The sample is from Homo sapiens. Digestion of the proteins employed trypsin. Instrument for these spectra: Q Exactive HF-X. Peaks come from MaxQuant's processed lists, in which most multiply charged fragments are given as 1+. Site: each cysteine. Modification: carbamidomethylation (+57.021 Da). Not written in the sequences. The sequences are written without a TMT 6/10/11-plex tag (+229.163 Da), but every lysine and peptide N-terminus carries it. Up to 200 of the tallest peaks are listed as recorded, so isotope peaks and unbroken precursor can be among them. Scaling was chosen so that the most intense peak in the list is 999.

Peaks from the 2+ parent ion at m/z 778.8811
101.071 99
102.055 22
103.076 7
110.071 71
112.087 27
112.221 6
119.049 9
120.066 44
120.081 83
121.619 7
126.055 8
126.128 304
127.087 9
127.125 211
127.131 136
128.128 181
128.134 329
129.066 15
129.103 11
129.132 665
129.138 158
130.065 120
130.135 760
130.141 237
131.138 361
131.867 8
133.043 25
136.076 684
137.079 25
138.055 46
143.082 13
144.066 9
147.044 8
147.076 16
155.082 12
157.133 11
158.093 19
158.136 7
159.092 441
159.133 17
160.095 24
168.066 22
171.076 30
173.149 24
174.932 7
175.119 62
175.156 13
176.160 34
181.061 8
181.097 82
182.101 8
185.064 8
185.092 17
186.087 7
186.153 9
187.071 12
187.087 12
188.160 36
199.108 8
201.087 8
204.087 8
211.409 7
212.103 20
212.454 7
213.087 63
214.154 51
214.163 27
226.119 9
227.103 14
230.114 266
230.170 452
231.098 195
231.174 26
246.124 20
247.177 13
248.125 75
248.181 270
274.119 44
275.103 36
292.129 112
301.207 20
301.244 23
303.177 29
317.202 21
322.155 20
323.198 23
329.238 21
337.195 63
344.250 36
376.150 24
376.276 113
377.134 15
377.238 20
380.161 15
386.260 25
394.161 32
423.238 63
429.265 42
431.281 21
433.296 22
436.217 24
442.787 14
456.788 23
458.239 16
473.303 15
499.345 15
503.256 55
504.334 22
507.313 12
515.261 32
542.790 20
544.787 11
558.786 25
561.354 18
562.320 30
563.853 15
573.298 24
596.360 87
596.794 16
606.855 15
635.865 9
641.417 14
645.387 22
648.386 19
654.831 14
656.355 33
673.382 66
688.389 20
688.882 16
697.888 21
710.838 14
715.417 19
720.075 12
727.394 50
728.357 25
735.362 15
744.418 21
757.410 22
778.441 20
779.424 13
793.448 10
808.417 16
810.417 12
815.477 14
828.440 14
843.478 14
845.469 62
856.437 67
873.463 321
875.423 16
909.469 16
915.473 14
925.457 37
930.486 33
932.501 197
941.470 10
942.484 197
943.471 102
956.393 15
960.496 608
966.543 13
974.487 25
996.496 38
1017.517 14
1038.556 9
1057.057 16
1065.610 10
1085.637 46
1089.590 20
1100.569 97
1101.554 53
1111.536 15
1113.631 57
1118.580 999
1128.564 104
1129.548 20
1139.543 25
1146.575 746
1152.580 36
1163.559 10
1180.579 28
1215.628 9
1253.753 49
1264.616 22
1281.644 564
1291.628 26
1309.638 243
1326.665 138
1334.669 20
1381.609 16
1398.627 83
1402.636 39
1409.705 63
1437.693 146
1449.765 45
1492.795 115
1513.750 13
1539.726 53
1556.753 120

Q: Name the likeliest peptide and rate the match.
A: SRAEAESWYQT
Estimated confidence: 99%
Other possibilities: none

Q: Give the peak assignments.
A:
* 101.071 = Q immonium
* 102.055 = y1-H2O
* 112.087 = R-NH3 immonium
* 120.066 = y1
* 126.128 = tag reporter
* 127.125 = tag reporter
* 127.131 = tag reporter
* 128.128 = tag reporter
* 128.134 = tag reporter
* 129.132 = tag reporter
* 129.138 = tag reporter
* 130.135 = tag reporter
* 130.141 = tag reporter
* 131.138 = tag reporter
* 136.076 = Y immonium
* 137.079 = Y immonium M+1
* 159.092 = W immonium
* 160.095 = W immonium M+1
* 201.087 = int. AE
* 230.114 = y2-H2O
* 230.170 = intact tag
* 231.098 = y2-NH3
* 231.174 = intact tag M+1
* 246.124 = int. SW-CO
* 248.125 = y2
* 274.119 = int. SW
* 292.129 = int. YQ
* 317.202 = b1
* 394.161 = y3-NH3
* 473.303 = b2
* 645.387 = a4
* 656.355 = b4-NH3
* 673.382 = b4
* 710.838 = b10-NH3++
* 727.394 = b5-NH3
* 744.418 = b5
* 845.469 = a6
* 856.437 = b6-NH3
* 873.463 = b6
* 932.501 = a7
* 942.484 = b7-H2O
* 943.471 = b7-NH3
* 960.496 = b7
* 1118.580 = a8
* 1128.564 = b8-H2O
* 1129.548 = b8-NH3
* 1146.575 = b8
* 1281.644 = a9
* 1291.628 = b9-H2O
* 1309.638 = b9
* 1409.705 = a10
* 1437.693 = b10
* 1556.753 = prec

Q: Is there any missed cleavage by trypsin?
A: After R2; 1 in total.

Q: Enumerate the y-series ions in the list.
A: y1 and y2.

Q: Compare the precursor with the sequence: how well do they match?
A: The calculated m/z is 778.8808, so the error is +0.4 ppm.

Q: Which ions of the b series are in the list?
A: b1, b2, b4, b5, b6, b7, b8, b9 and b10.